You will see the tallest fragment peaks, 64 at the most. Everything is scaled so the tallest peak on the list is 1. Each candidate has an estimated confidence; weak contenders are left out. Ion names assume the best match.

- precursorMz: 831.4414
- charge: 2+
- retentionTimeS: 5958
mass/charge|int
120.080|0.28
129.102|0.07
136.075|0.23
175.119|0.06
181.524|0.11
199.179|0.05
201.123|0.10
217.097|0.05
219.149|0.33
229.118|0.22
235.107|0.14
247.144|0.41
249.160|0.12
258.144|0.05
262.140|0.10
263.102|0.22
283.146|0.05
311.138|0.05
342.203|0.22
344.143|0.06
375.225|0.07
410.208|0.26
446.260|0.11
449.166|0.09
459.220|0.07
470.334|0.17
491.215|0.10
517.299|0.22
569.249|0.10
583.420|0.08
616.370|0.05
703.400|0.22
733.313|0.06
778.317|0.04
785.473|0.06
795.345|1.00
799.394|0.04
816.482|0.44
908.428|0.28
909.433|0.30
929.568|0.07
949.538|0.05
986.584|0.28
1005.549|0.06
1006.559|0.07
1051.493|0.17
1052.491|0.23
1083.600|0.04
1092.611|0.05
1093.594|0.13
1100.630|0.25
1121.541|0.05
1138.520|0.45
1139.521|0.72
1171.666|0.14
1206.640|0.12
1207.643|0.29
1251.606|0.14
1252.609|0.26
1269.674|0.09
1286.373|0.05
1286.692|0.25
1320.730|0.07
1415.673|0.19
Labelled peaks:
262.140 → y2
375.225 → y3
446.260 → y4
517.299 → y5
616.370 → y6
703.400 → y7
816.482 → y8
929.568 → y9
986.584 → y10
1100.630 → y11
1171.666 → y12
1286.692 → y13
263.102 → b2
491.215 → b4
733.313 → b7
129.102 → y1-H2O
1083.600 → y11-NH3
1269.674 → y13-NH3
235.107 → a2
258.144 → int. SVA
344.143 → int. DID
120.080 → immonium F
Interpretation: FDIDANGILSVAAIDK
Reliability: firm
PTMs: none
Monoisotopic mass: 1660.8672 Da
Backbone bonds with an ion: 13 of 15
Precursor neutral mass: 1660.868 Da
Residues the ladder does not order: F1-D2, D15-K16

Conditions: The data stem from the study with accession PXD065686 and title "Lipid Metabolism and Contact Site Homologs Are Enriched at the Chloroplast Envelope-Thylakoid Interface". In terms of species, the sample is from Lathyrus oleraceus. Experimental condition: material: chloroplast membrane fraction; extract: sucrose gradient membrane fraction, in-gel tryptic digest. Proteins were subjected to digestion with trypsin. Acquisition was done on Orbitrap Eclipse.